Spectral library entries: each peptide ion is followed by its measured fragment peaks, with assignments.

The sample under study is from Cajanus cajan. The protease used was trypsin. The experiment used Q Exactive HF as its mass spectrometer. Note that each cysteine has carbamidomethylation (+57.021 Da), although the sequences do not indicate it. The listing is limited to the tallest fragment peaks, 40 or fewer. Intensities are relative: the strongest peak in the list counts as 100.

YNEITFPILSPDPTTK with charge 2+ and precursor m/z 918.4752
136.076 = 36 Y immonium | 147.113 = 5 y1 | 175.119 = 5 | 183.149 = 19 PI-CO internal | 197.128 = 5 |
199.180 = 5 | 211.144 = 7 PI internal | 244.093 = 16 NE internal | 261.087 = 13 b2-NH3 | 278.113 = 41 b2 |
302.551 = 16 | 339.165 = 4 NEI-H2O internal | 357.177 = 4 NEI internal | 362.134 = 4 | 365.217 = 4 |
379.160 = 4 a3 | 390.130 = 4 b3-NH3 | 407.156 = 44 b3 | 411.259 = 6 PILS internal | 425.184 = 4 |
428.252 = 4 y4-H2O | 446.261 = 70 y4 | 475.217 = 5 | 492.248 = 5 | 623.338 = 8 PILSPD internal |
637.261 = 6 | 658.340 = 45 y6 | 745.373 = 26 y7 | 779.881 = 7 | 858.456 = 17 y8 |
1068.593 = 100 y10 | 1119.508 = 5 | 1173.634 = 5 | 1196.567 = 4 | 1215.659 = 27 y11 |
1244.700 = 16 | 1272.700 = 12 | 1316.714 = 38 y12 | 1417.671 = 4
Confidence: secure

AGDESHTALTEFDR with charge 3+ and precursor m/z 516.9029
130.086 = 9 | 136.076 = 19 | 147.113 = 14 | 157.134 = 6 | 158.092 = 11 y1-NH3 |
173.056 = 11 GD internal | 175.119 = 100 y1 | 187.108 = 13 | 187.144 = 11 | 197.129 = 11 |
203.103 = 6 TE-CO internal | 225.098 = 22 SH internal | 231.097 = 11 TE internal | 239.114 = 10 HT internal | 273.119 = 11 y2-NH3 |
290.146 = 15 y2 | 345.213 = 12 | 419.730 = 9 | 420.187 = 11 y3-NH3 | 437.214 = 60 y3 |
498.196 = 13 | 526.188 = 6 | 536.263 = 27 y9-H2O²⁺ | 566.257 = 40 y4 | 579.780 = 15 y10-H2O²⁺ |
627.240 = 6 | 635.298 = 10 | 667.304 = 73 y5 | 667.874 = 11 | 680.265 = 19 b7-H2O |
698.274 = 10 b7 | 730.326 = 13 y13-H2O²⁺ | 751.301 = 16 b8-H2O | 769.311 = 15 b8 | 780.390 = 38 y6 |
838.452 = 6 | 851.425 = 71 y7 | 934.461 = 16 y8-H2O | 952.472 = 94 y8 | 962.454 = 10
Confidence: secure

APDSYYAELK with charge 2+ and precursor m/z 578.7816
130.087 = 26 y1-NH3 | 136.076 = 32 Y immonium | 141.103 = 25 a2 | 143.118 = 22 | 147.113 = 33 y1 |
158.093 = 14 | 159.092 = 18 | 169.097 = 11 b2 | 171.113 = 28 | 173.129 = 15 |
175.119 = 37 | 185.093 = 13 | 201.124 = 14 | 207.113 = 42 | 213.087 = 30 |
223.672 = 32 | 223.686 = 7 | 229.118 = 9 | 260.197 = 25 y2 | 286.140 = 10 |
300.119 = 11 PDS internal | 300.156 = 29 | 318.181 = 7 | 319.185 = 11 | 357.250 = 15 |
379.196 = 14 | 457.760 = 13 | 460.277 = 16 y4 | 524.282 = 24 | 543.262 = 16 y9²⁺ |
549.254 = 11 | 623.340 = 14 y5 | 637.367 = 12 | 757.384 = 100 | 786.404 = 15 y6 |
856.451 = 10 | 873.437 = 36 y7 | 914.517 = 31 | 988.465 = 31 y8 | 1042.516 = 16
Confidence: secure

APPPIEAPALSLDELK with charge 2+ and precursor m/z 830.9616
130.087 = 9 y1-NH3 | 136.076 = 10 | 141.102 = 86 a2 | 147.113 = 20 y1 | 159.092 = 9 |
169.097 = 48 b2 | 173.129 = 8 LS-CO internal | 175.119 = 7 | 183.150 = 27 PI-CO internal | 195.113 = 10 PP internal |
201.124 = 18 LS internal | 211.144 = 8 PI internal | 229.118 = 9 LD internal | 244.093 = 8 | 260.197 = 27 y2 |
266.149 = 7 b3 | 302.579 = 19 | 316.151 = 9 SLD internal | 340.186 = 10 PIE internal | 371.228 = 8 y3-H2O |
389.240 = 7 y3 | 411.224 = 17 PIEA internal | 437.239 = 25 PPIE internal | 508.278 = 25 PPIEA internal | 698.387 = 7 y13²⁺ |
704.384 = 8 y6 | 746.915 = 81 y14²⁺ | 789.449 = 10 | 795.441 = 7 y15²⁺ | 795.941 = 16 |
817.467 = 7 y7 | 985.556 = 69 y9 | 1004.541 = 10 | 1056.592 = 28 y10 | 1104.592 = 15 |
1185.636 = 27 y11 | 1233.635 = 10 | 1298.718 = 18 y12 | 1395.773 = 57 y13 | 1492.827 = 100 y14
Confidence: secure

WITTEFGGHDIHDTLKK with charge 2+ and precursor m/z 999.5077
130.065 = 9 | 147.113 = 13 y1 | 159.092 = 28 W immonium | 175.119 = 12 | 185.093 = 12 |
222.664 = 72 | 222.678 = 61 | 255.149 = 31 | 272.176 = 100 a2 | 275.207 = 12 y2 |
300.171 = 32 b2 | 302.555 = 42 | 314.134 = 10 TTE-H2O internal | 332.145 = 8 TTE internal | 444.295 = 11 |
489.340 = 10 y4 | 493.154 = 10 | 623.203 = 12 | 741.429 = 36 y6 | 749.378 = 11 |
849.928 = 31 y15²⁺ | 854.513 = 16 y7 | 891.429 = 11 | 969.536 = 13 y8 | 981.463 = 42 |
992.481 = 12 | 1121.531 = 11 | 1163.629 = 13 y10 | 1220.639 = 58 y11 | 1250.576 = 10 |
1321.601 = 30 | 1367.706 = 34 y12 | 1489.716 = 17 | 1510.684 = 11 | 1698.846 = 31 y15
Confidence: secure